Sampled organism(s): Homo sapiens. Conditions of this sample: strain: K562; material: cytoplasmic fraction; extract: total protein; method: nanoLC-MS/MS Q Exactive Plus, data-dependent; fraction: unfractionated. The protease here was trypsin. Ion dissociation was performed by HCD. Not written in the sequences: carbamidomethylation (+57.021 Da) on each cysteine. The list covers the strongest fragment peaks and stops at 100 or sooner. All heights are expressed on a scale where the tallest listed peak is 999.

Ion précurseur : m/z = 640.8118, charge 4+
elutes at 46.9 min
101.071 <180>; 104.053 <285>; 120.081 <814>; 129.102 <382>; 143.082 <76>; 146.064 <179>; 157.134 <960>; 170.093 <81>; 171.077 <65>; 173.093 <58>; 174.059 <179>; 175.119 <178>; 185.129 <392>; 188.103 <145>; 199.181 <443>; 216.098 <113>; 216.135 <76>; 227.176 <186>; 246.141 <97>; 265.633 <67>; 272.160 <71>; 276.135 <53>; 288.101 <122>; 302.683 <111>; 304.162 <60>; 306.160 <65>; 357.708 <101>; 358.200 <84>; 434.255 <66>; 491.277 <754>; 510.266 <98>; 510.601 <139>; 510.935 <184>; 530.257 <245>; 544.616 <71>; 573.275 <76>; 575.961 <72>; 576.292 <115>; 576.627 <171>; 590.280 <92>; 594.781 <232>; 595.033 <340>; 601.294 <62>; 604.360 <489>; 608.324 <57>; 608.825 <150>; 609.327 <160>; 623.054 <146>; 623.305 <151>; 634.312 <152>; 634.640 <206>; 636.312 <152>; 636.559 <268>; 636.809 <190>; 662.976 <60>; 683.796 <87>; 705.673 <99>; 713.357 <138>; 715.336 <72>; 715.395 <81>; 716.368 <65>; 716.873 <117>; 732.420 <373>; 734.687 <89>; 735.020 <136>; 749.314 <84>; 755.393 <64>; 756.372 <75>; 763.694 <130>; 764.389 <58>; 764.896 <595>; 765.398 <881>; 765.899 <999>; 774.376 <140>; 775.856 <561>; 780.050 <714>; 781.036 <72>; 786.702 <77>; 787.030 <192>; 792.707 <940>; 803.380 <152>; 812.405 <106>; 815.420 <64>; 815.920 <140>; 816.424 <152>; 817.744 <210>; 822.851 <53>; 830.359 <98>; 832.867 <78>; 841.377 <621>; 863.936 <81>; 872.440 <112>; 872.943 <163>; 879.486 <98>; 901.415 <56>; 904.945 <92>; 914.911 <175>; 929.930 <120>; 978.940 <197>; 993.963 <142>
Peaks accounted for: a2 at 157.134 | y21 3+ at 792.707 | immonium F at 120.081 | y4 at 491.277 | b16 2+ at 841.377 | b15 2+ at 775.856 | y5 at 604.360 | b2 at 185.129 | y6 at 732.420 | y21 4+ M+1 at 595.033 | immonium M at 104.053 | p-NH3 4+ at 636.559 | y21 4+ at 594.781 | b18 2+ at 978.940 | p-NH3 4+ M+1 at 636.809 | immonium Q at 101.071 | y1 at 175.119 | b17 2+ at 914.911 | p-H2O 4+ at 636.312 | y22 4+ M+1 at 623.305 | y22 4+ at 623.054 | int QS-CO at 188.103 | y17 2+ at 993.963 | y19 3+ M+1 at 735.020 | y20 3+ at 763.694 | y16 2+ at 929.930 | int QS at 216.098 | y5 2+ at 302.683 | y18 3+ at 705.673 | y7 at 879.486 | y4 2+ at 246.141 | y19 3+ at 734.687 | y6-NH3 2+ at 358.200 | y6-NH3 at 715.395 | b16-NH3 2+ at 832.867 | int SK at 216.135 | b3 at 272.160 | y3 at 434.255 | y2 at 306.160 | y17 3+ at 662.976 | int FQ at 276.135
Candidate: ALSSSKQSSSSRDDNMFQIGKMR (confidence 99%)
Elemental formula: C103H174N34O38S2; Precursor error: +0.4 ppm; Share of listed intensity explained: 51%; Backbone bonds with an ion: 15 of 22; Protein match: Activated RNA polymerase II transcriptional coactivator p15 (SUB1, P53999); Residues: 48-70; Measured neutral mass: 2559.218 Da